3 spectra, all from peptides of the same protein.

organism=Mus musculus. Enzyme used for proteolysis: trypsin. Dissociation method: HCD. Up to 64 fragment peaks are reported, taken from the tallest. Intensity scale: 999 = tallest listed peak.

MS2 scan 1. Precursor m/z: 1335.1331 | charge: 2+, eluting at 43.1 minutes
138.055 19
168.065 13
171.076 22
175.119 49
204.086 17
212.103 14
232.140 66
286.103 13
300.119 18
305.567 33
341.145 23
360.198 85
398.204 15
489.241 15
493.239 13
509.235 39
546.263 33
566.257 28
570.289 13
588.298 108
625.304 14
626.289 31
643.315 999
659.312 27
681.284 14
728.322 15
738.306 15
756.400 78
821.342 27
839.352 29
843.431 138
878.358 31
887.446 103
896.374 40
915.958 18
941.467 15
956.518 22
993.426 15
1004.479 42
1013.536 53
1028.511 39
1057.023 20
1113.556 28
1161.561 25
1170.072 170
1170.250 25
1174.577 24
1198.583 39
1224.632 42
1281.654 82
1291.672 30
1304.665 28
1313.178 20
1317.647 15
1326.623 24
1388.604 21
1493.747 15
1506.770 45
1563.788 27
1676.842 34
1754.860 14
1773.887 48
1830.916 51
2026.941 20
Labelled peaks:
* 171.076 = GP(ox) internal
* 175.119 = y1
* 212.103 = PN internal
* 232.140 = y2
* 341.145 = GP(ox)P(ox)G internal
* 360.198 = y3
* 489.241 = y4
* 493.239 = PQGPP(ox) internal
* 509.235 = P(ox)P(ox)GPQ internal
* 546.263 = y5
* 566.257 = P(ox)P(ox)GPQG internal
* 625.304 = y6-H2O
* 626.289 = y6-NH3
* 643.315 = y6
* 756.400 = y7
* 821.342 = b9-H2O
* 839.352 = b9
* 843.431 = y8
* 878.358 = b10-H2O
* 887.446 = y18^2+
* 896.374 = b10
* 915.958 = y19^2+
* 956.518 = y9
* 993.426 = b11
* 1013.536 = y10
* 1028.511 = y21^2+
* 1057.023 = y22^2+
* 1113.556 = y23^2+
* 1161.561 = y24-NH3^2+
* 1170.072 = y24^2+
* 1198.583 = y25^2+
* 1224.632 = y12
* 1281.654 = y13
* 1326.623 = parent-NH3^2+
* 1388.604 = b15
* 1506.770 = y15
* 1563.788 = y16
* 1676.842 = y17
* 1773.887 = y18
* 1830.916 = y19
* 2026.941 = b22
Proposed peptide: GDTGP(ox)P(ox)GPQGPP(ox)GPQGPNGLSIPGEQGR - fairly confident, 90%

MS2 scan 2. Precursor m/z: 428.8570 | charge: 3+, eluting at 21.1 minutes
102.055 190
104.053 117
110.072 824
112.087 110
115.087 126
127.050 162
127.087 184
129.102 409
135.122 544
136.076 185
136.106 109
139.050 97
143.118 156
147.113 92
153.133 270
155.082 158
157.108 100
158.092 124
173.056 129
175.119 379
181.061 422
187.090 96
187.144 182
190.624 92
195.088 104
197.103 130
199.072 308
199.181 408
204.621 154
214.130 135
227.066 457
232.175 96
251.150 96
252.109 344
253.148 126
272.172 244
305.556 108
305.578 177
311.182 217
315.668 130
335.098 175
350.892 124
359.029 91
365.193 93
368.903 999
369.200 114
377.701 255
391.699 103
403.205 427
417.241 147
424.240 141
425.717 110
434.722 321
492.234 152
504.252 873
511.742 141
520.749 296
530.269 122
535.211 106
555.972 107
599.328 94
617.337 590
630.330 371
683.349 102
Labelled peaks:
* 102.055 = a1
* 110.072 = immonium H
* 112.087 = immonium R-NH3
* 157.108 = y1-H2O
* 158.092 = y1-NH3
* 175.119 = y1
* 214.130 = y2-H2O
* 227.066 = b2-H2O
* 252.109 = GGH internal
* 365.193 = GGHL internal
* 377.701 = y7^2+
* 403.205 = y4
* 425.717 = y9-H2O^2+
* 434.722 = y9^2+
* 492.234 = y10^2+
* 504.252 = y5
* 511.742 = y11-H2O^2+
* 520.749 = y11^2+
* 599.328 = y6-H2O
* 617.337 = y6
Proposed peptide: EDGDGGHLTGNGR - confident, 99%

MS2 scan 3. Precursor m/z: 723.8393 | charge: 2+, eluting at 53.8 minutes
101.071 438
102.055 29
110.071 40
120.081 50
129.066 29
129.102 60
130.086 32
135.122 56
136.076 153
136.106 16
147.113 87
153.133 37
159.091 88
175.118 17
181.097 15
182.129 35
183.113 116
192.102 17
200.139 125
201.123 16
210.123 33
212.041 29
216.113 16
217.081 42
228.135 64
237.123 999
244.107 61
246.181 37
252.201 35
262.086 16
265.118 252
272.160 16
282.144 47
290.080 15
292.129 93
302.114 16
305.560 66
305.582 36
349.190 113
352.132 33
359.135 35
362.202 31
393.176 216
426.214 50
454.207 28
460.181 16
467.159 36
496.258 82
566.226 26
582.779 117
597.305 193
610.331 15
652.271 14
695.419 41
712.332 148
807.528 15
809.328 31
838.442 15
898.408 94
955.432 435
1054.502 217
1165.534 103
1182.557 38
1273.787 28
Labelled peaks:
* 101.071 = immonium Q
* 120.081 = immonium F
* 129.102 = y1-H2O
* 130.086 = y1-NH3
* 136.076 = immonium Y
* 147.113 = y1
* 159.091 = immonium W
* 200.139 = QV-CO internal
* 216.113 = GW-CO internal
* 217.081 = DT internal
* 228.135 = QV internal
* 237.123 = a2
* 244.107 = GW internal
* 246.181 = y2
* 265.118 = b2
* 292.129 = YQ internal
* 302.114 = WD internal
* 349.190 = y3
* 352.132 = TFC internal
* 359.135 = GWD internal
* 393.176 = b3
* 460.181 = GWDT internal
* 467.159 = DTFC internal
* 496.258 = y4
* 582.779 = y10-H2O^2+
* 597.305 = y5
* 712.332 = y6
* 898.408 = y7
* 955.432 = y8
* 1054.502 = y9
* 1165.534 = y10-NH3
* 1182.557 = y10
Proposed peptide: TYQVGWDTFCVK - confident, 99%

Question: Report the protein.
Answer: Collagen alpha-1(XII) chain (Col12a1, Q60847).